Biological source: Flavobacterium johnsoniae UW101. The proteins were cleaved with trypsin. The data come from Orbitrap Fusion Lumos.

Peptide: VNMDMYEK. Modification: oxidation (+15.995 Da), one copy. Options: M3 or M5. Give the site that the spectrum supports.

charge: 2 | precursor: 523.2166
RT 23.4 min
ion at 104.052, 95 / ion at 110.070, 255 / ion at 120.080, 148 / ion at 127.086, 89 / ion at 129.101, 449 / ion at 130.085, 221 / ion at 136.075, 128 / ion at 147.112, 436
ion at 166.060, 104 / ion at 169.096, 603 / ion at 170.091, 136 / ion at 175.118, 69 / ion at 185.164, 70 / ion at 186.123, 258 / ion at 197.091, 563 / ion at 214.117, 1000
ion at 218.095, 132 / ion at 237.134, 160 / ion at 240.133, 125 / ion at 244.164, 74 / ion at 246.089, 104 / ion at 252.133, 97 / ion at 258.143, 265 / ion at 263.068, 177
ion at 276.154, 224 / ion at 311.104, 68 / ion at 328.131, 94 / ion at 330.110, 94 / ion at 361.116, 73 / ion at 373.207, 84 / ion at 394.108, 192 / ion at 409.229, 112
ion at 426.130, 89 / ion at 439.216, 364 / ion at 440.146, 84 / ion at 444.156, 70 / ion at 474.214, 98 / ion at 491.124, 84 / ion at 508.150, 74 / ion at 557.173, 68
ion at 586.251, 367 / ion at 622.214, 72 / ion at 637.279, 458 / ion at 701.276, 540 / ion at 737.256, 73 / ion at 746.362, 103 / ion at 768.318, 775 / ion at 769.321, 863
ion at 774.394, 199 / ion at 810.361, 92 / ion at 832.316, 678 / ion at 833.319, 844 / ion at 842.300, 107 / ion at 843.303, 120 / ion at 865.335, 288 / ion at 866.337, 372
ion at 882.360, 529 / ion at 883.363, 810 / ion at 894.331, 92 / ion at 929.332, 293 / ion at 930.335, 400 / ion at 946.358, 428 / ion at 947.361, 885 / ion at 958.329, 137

The site is M5: VNMDM[Oxidation]YEK. The ion evidence from y4 at 586.251 and y5 at 701.276 matches a modified M5 and not a modification on M3.

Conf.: confident, 99%
Annotated peaks: y1 at 147.112 | y2 at 276.154 | y3 at 439.216 | y4 at 586.251 | y5 at 701.276 | y6 at 832.316 | y7 at 946.358 | b2 at 214.117 | y1-H2O at 129.101 | y1-NH3 at 130.085 | y2-H2O at 258.143 | y5-CH4SO at 637.279 | y6-CH4SO at 768.318 | y7-CH4SO at 882.360 | y7-NH3 at 929.332 | b2-NH3 at 197.091 | b3-NH3 at 328.131 | a2 at 186.123 | internal NMD at 361.116 | internal MDM[Oxidation] at 394.108 | internal DM[Oxidation]Y at 426.130 | internal M[Oxidation]YE at 440.146 | internal NMDM[Oxidation] at 508.150 | internal MDM[Oxidation]Y at 557.173 | M immonium at 104.052 | Y immonium at 136.075